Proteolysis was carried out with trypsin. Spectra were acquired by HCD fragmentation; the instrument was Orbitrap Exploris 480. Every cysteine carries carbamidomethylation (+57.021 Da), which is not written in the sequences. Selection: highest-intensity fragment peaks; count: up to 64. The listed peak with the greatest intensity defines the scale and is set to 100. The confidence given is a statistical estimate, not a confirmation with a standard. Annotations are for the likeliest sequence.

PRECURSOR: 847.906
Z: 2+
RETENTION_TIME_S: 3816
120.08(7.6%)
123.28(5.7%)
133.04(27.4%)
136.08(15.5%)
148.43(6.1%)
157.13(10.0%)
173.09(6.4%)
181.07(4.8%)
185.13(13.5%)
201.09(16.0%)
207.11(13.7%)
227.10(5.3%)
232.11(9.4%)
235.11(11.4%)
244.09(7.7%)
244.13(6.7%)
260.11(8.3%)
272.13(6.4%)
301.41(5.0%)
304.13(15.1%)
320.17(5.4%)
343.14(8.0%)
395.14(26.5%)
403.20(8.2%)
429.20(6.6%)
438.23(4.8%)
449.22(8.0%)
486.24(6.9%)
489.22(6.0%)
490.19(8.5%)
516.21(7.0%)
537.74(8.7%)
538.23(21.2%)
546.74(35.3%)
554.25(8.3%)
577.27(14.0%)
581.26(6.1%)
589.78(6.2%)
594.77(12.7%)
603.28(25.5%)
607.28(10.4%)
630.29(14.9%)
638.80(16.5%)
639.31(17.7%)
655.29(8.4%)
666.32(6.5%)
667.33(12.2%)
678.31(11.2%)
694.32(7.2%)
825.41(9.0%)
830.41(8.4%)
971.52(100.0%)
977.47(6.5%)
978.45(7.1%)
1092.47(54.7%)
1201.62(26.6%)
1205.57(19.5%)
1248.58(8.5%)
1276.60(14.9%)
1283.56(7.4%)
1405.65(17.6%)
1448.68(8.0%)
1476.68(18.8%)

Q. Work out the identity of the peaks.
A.
- 320.17: b2
- 449.22: b3
- 577.27: b4
- 678.31: b5
- 489.22: b8++
- 1092.47: b9
- 546.74: b9++
- 1205.57: b10
- 603.28: b10++
- 1276.60: b11
- 638.80: b11++
- 1405.65: b12
- 1476.68: b13
- 537.74: b9-H2O++
- 538.23: b9-NH3++
- 594.77: b10-NH3++
- 630.29: b11-NH3++
- 694.32: b12-H2O++
- 1448.68: a13
- 272.13: AEA internal
- 136.08: imm(Y)
- 639.31: b11++ iso1

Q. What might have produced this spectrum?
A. RYEQTGNQDLAEALS (very strong)